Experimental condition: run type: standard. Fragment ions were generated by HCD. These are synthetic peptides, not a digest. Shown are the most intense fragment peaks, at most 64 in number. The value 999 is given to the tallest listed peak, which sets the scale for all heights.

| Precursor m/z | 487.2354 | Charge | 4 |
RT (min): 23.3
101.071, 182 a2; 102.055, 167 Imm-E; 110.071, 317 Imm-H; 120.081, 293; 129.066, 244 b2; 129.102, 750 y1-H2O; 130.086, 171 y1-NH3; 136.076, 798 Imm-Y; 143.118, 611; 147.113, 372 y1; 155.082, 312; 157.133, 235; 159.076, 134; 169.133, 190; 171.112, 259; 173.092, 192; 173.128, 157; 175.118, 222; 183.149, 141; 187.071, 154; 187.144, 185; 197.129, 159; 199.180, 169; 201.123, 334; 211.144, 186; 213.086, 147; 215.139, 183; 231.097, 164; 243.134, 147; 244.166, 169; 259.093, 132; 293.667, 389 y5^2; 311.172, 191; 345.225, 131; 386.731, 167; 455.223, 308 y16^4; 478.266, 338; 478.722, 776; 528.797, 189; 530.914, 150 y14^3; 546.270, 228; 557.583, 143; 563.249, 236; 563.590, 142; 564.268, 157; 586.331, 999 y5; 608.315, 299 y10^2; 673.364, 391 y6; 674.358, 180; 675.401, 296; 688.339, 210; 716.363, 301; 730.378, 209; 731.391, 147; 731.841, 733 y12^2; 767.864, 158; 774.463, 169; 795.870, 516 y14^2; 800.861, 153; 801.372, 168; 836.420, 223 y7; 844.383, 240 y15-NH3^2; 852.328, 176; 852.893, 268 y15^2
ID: AGLNGASC(cam)HLEYSPERGK
Match probability: 0.99
Calculated monoisotopic mass: 1944.9112 Da | Mass error: +0.7 ppm | Order taken from the database: A1-G2, G5-A6, S7-C8, H9-E11, P14-G17